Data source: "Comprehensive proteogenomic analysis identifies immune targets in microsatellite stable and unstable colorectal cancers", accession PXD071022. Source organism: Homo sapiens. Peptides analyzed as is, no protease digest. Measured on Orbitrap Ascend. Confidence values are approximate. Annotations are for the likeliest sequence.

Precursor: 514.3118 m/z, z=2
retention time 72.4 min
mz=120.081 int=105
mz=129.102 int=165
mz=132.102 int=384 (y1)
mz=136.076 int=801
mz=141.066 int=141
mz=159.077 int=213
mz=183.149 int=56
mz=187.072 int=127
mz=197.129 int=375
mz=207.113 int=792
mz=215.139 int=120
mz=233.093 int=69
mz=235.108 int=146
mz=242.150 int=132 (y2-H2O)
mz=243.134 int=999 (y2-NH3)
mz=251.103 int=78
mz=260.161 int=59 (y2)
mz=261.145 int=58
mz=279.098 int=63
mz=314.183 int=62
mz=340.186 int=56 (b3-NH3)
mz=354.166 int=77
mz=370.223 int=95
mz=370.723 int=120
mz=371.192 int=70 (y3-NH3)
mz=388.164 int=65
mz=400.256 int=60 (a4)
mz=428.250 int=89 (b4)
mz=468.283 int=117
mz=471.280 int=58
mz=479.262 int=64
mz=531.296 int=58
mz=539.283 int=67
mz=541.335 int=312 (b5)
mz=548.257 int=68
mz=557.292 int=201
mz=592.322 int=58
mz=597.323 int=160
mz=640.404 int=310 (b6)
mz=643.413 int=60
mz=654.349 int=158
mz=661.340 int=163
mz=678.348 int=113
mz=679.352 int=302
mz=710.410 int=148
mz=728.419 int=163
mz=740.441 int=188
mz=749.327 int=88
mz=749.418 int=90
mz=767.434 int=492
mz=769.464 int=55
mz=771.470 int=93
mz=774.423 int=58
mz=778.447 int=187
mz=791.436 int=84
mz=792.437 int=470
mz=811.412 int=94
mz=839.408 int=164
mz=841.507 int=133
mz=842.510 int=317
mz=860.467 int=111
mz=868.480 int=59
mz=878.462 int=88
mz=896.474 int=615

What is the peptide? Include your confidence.
KDIALVQQL (0.99)
Looks chimeric with: GEIKEPLEI (2+), giving b2 187.072, y2 261.145, y4 471.280, b5 557.292, b6 654.349, y6 728.419, b7 767.434, y7 841.507, b8 896.474